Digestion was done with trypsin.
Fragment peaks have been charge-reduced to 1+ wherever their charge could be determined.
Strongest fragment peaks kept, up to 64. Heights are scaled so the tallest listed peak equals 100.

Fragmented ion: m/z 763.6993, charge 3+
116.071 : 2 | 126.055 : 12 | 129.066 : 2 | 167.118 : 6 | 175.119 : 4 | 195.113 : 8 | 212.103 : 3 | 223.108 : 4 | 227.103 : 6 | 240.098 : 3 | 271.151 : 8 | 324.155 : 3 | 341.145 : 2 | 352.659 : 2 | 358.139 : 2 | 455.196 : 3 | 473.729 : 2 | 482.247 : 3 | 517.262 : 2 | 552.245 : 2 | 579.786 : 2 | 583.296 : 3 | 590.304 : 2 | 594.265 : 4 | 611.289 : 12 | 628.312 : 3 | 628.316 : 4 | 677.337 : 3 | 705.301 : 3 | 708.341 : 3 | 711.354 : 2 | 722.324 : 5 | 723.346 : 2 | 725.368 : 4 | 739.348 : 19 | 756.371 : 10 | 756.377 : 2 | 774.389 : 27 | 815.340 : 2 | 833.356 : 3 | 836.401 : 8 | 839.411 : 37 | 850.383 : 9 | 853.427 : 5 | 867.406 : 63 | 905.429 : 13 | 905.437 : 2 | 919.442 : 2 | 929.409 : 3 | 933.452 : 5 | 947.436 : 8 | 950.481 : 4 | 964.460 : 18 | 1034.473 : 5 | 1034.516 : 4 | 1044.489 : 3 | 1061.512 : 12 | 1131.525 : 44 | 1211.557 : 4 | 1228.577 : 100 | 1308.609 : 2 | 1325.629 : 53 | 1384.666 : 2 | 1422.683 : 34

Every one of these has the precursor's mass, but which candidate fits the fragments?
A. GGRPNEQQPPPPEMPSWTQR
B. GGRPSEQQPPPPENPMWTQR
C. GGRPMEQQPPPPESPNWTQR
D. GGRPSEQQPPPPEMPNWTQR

Best fit: A
Matching b and y ions: 20 for A, 5 for B, 6 for C and 5 for D.

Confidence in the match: confident
Fragment annotation: internal-PP-CO = 167.118 | y1 = 175.119 | internal-PP = 195.113 | internal-PN = 212.103 | internal-PE = 227.103 | b3 = 271.151 | internal-PPE = 324.155 | internal-PNE = 341.145 | internal-PPEM = 455.196 | b9-H2O²⁺ = 473.729 | b5 = 482.247 | internal-PPPEM = 552.245 | b11²⁺ = 579.786 | a6 = 583.296 | y4 = 590.304 | b6-NH3 = 594.265 | b6 = 611.289 | b12²⁺ = 628.312 | y5 = 677.337 | a7 = 711.354 | b7-NH3 = 722.324 | b7 = 739.348 | y6-H2O = 756.377 | y6 = 774.389 | a8 = 839.411 | b8 = 867.406 | y7 = 905.429 | b9-NH3 = 947.436 | b9 = 964.460 | y8 = 1034.473 | b10-NH3 = 1044.489 | b10 = 1061.512 | y9 = 1131.525 | y10-NH3 = 1211.557 | y10 = 1228.577 | y11-NH3 = 1308.609 | y11 = 1325.629 | b13 = 1384.666 | y12 = 1422.683